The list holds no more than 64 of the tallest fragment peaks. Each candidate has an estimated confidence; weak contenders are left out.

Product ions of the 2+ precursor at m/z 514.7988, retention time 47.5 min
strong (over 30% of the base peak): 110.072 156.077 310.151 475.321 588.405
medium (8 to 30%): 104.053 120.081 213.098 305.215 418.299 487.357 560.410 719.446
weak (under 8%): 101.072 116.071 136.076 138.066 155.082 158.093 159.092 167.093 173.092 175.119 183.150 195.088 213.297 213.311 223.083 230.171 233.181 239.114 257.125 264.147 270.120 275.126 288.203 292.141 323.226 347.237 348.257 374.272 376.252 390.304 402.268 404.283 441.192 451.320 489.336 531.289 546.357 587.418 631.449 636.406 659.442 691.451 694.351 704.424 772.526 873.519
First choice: (+304.21)-IGIMPGH
Conf.: 99%
Monoisotopic mass: 1027.5809 Da
Intensity explained: 80%
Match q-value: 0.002
Protein: Succinate--CoA ligase [ADP/GDP-forming] subunit alpha, mitochondrial (SUCLG1, P53597)
Residues the ladder does not order: none
Matched peaks:
- 156.077: y(1)
- 110.072: immonium H
- 588.405: b(3)
- 475.321: b(2)
- 310.151: y(3)
- 213.098: y(2)
- 719.446: b(4)
- 418.299: b(1)
- 560.410: a(3)
- 305.215: whole tag
- 104.053: immonium M
- 390.304: a(1)
- 691.451: a(4)
- 441.192: y(4)
- 195.088: y(2)-H2O
- 292.141: y(3)-H2O
- 873.519: b(6)
- 155.082: PG internal
- 138.066: y(1)-H2O

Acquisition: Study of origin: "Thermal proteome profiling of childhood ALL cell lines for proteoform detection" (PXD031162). The sample was prepared from Homo sapiens. Conditions of this sample: material: cells; health: childhood B cell precursor acute lymphoblastic leukemia; extract: soluble protein after heat treatment; fraction: 55. Digestion protease: trypsin. The measurements used Q Exactive HF as the mass spectrometer and HCD for fragmentation.